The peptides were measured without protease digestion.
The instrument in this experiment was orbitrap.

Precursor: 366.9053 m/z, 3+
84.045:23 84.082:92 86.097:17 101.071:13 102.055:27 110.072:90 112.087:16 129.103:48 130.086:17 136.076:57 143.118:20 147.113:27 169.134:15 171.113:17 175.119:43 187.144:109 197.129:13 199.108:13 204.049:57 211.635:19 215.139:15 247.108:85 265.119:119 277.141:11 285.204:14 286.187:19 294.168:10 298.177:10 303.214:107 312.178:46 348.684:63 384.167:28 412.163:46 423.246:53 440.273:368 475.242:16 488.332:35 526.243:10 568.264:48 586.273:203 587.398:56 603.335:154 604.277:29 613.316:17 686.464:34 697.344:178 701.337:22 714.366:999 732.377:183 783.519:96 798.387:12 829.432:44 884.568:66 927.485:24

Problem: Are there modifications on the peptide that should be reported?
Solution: No, there is none to report.

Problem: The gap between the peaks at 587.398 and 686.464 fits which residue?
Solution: Taking the difference yields 99.066, in agreement with valine (V), residue mass 99.068.

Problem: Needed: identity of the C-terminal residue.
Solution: That is arginine (R).

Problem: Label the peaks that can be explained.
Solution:
- 175.119: y1+ +R
- 303.214: y2+ +K
- 488.332: y4+ +GK
- 587.398: y5+ +V
- 686.464: y6+ +V
- 783.519: y7+ +P
- 884.568: y8+ +T
- 215.139: b2+ +TI
- 285.204: y2-H2O+
- 286.187: y2-NH3+
- 197.129: b2-H2O+
- 298.177: b3-H2O+
- 187.144: a2+
- 84.082: imm(K-NH3)
- 86.097: imm(L/I)
- 112.087: imm(R-NH3)

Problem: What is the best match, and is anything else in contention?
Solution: TITPVVGKKR (confidence 99%)

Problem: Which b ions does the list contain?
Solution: b2.

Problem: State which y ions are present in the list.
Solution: y1, y2, y4, y5, y6, y7 and y8.